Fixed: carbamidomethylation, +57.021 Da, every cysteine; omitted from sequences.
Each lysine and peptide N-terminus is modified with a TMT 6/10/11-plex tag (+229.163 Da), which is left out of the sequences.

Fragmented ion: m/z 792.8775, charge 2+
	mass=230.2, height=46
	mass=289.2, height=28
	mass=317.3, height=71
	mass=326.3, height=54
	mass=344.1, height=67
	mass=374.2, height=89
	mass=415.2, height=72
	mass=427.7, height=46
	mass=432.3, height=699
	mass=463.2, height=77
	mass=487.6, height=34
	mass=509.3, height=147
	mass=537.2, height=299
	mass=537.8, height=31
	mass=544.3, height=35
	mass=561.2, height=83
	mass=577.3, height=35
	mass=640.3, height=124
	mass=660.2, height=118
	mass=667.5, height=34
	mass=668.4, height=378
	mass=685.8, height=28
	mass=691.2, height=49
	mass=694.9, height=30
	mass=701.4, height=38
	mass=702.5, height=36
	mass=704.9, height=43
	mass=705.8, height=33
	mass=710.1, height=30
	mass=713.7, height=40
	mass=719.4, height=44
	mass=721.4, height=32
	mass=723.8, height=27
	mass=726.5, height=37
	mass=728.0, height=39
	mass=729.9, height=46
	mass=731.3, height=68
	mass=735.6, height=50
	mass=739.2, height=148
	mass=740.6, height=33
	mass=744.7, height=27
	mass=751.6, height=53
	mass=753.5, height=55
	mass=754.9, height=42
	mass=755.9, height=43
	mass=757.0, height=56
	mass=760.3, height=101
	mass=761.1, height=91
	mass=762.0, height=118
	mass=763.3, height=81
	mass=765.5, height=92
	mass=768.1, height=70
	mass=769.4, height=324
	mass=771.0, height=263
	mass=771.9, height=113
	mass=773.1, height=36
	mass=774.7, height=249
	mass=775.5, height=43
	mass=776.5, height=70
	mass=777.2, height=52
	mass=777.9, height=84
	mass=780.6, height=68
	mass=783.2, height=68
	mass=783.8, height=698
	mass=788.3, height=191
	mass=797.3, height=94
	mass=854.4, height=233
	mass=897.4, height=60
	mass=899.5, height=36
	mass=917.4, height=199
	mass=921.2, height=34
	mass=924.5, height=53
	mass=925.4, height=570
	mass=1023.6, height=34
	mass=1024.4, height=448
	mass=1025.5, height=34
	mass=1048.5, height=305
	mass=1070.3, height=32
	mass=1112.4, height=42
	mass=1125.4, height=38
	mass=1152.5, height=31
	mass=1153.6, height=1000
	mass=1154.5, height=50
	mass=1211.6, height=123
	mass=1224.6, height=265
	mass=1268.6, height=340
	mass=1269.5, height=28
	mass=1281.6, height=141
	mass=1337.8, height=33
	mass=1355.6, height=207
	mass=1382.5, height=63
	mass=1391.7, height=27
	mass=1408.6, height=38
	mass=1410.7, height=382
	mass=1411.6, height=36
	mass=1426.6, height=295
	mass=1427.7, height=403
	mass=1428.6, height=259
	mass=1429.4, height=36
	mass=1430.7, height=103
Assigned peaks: 289.2: a1; 317.3: b1; 344.1: y3-17; 374.2: b2; 415.2: y4-17; 432.3: y4; 509.3: a3; 537.2: b3; 544.3: y5-17; 561.2: y5; 640.3: a4; 660.2: y6; 668.4: b4; 731.3: y7; 769.4: a5; 783.8: precursor-18^2; 788.3: y8; 797.3: b5; 854.4: b6; 897.4: a7; 899.5: y9-18; 917.4: y9; 925.4: b7; 1024.4: b8; 1025.5: b8 13C; 1048.5: y10; 1153.6: b9; 1154.5: b9 13C; 1211.6: y11; 1224.6: b10; 1268.6: y12; 1269.5: y12 13C; 1281.6: b11; 1410.7: b12; 1411.6: b12 13C
Best match: SGYMEGAVEAGER, 0.99
Mods: only the fixed ones
Precursor mass error: -3.0 ppm
Bond coverage: 12 of 12
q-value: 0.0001
Residues the ladder does not order: none

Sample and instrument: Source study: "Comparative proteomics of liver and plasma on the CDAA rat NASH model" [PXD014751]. organism=Rattus norvegicus. Rats were fed a choline-deficient L-amino acid-defined (CDAA) diet with cholesterol to induce NASH or a choline-supplemented (CSAA) control diet, and liver and plasma were profiled by TMT proteomics at 12 weeks to find fibrosis-predictive plasma biomarkers. Healthy and diseased animals were distributed equally across TMT plexes, and the results were integrated with liver RNA-Seq and histology. Experimental condition: strain: Han Wistar (RjHan:WI); time: 12 weeks on diet; diet: CDAA and CSAA animals mixed in one TMT plex. The peptides result from digestion with trypsin. Spectra from Orbitrap Fusion Lumos, fragmentation method CID. MS2 resolution: low (0.5 m/z tolerance).